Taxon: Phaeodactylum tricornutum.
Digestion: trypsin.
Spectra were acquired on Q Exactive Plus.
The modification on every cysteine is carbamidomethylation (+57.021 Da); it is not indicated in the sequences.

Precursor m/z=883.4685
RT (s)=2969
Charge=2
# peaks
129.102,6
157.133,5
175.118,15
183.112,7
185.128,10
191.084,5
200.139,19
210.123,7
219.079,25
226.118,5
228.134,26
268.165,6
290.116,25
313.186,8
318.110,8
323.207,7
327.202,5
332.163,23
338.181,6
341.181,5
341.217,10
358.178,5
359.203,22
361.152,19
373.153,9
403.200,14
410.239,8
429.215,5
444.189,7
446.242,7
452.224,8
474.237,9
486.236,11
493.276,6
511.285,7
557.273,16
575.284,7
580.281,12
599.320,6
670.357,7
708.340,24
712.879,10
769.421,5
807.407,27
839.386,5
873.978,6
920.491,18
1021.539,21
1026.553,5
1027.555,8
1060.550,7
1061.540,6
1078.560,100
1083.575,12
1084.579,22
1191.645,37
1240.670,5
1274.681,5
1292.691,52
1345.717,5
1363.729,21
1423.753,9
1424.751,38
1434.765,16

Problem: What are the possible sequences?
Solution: IAM[+15.9949]AATLGTLVQQNYR
Confidence: 0.99

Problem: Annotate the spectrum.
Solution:
1078.560,y9
1292.691,y11
1191.645,y10
807.407,y6
290.116,int AM[+15.9949]A
219.079,int AM[+15.9949]
708.340,y5
332.163,b3
1363.729,y12
1021.539,y8
361.152,int AM[+15.9949]AA
920.491,y7
557.273,b6-H2O
1434.765,y13
175.118,y1
403.200,b4
580.281,y4
185.128,b2
474.237,b5
410.239,b5-CH4SO
452.224,y3
670.357,b7-H2O
575.284,b6
446.242,a5
1060.550,y9-H2O
511.285,b6-CH4SO
268.165,b3-CH4SO
338.181,y2
1061.540,y9-NH3
191.084,int AM[+15.9949]-CO
1274.681,y11-H2O
1345.717,y12-H2O
157.133,a2
Further peaks fit a co-eluting peptide: QVLPSGVGPEGVTAIPSR/2 at m/z 882.49, with b2 228.134, b3 341.217, y3 359.203, y10 1026.553, y11 1083.575, y15 1423.753